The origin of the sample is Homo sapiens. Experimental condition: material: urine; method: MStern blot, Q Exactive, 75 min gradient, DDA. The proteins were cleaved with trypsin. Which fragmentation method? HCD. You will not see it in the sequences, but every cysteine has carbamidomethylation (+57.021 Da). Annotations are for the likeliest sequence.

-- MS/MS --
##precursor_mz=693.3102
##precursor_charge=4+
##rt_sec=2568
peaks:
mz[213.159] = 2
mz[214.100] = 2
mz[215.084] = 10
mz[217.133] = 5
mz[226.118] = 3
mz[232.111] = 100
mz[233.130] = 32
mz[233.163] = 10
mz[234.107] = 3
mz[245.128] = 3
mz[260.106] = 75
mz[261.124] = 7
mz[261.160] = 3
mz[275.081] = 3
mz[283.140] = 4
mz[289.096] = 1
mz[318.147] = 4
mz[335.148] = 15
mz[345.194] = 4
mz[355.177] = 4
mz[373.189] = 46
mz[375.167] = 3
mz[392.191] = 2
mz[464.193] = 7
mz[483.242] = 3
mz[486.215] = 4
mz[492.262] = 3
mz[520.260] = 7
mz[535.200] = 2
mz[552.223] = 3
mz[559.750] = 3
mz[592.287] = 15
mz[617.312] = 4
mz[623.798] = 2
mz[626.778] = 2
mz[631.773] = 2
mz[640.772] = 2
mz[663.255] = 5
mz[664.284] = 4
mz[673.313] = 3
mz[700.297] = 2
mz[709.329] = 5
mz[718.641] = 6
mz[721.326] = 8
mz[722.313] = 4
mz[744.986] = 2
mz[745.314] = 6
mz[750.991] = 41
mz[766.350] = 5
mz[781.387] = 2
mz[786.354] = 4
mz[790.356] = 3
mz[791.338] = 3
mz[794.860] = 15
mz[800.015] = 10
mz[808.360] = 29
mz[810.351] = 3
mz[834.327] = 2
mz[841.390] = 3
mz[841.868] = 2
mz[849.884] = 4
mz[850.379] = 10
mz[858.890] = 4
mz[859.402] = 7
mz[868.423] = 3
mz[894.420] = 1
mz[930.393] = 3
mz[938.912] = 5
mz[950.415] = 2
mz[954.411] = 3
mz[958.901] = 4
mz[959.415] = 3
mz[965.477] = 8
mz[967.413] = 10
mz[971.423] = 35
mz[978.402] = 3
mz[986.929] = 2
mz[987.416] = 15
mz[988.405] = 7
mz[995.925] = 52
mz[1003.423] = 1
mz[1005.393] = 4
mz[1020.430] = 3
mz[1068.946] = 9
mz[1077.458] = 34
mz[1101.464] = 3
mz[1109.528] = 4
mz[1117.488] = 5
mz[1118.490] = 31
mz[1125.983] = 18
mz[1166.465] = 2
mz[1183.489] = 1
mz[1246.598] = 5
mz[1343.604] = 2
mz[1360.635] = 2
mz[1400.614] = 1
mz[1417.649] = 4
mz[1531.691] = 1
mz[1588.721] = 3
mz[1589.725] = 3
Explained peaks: 335.148 [y2]; 464.193 [y3]; 592.287 [y4]; 721.326 [y5]; 808.360 [y6]; 971.423 [y7]; 486.215 [y7++]; 1118.490 [y8]; 559.750 [y8++]; 623.798 [y9++]; 1360.635 [y10]; 1417.649 [y11]; 709.329 [y11++]; 1531.691 [y12]; 766.350 [y12++]; 1588.721 [y13]; 794.860 [y13++]; 858.890 [y14++]; 938.912 [y15++]; 967.413 [y16++]; 995.925 [y17++]; 664.284 [y17+++]; 1077.458 [y18++]; 718.641 [y18+++]; 1125.983 [y19++]; 750.991 [y19+++]; 800.015 [y20+++]; 260.106 [b2]; 373.189 [b3]; 520.260 [b4]; 617.312 [b5]; 894.420 [b8]; 790.356 [y6-H2O]; 791.338 [y6-NH3]; 1101.464 [y8-NH3]; 1343.604 [y10-NH3]; 1400.614 [y11-NH3]; 786.354 [y13-NH3++]; 849.884 [y14-H2O++]; 850.379 [y14-NH3++]; 930.393 [y15-NH3++]; 958.901 [y16-NH3++]; 986.929 [y17-H2O++]; 987.416 [y17-NH3++]; 1068.946 [y18-NH3++]; 355.177 [b3-H2O]; 232.111 [a2]; 345.194 [a3]; 492.262 [a4]; 213.159 [internal-VL]; 217.133 [internal-FP-CO]; 233.130 [internal-PY-CO]; 233.163 [internal-LF-CO]; 245.128 [internal-FP]; 261.124 [internal-PY]; 261.160 [internal-LF]; 275.081 [internal-GGC]; 289.096 [internal-CQ]; 375.167 [internal-PYGG]; 535.200 [internal-PYGGC]; 663.255 [internal-PYGGCQ]; 1589.725 [y13 isotope]
Putative peptide: CVLFPYGGCQGNGNKFYSEKECR
Reliability: confident
Other possibilities: n/a
PTMs: only the fixed ones
Precursor error: +0.7 ppm
Bonds covered: 20 of 22
Protein: Protein AMBP (AMBP, P02760)
Taxon: Homo sapiens
Order not shown by the fragments: C1-V2, C22-R23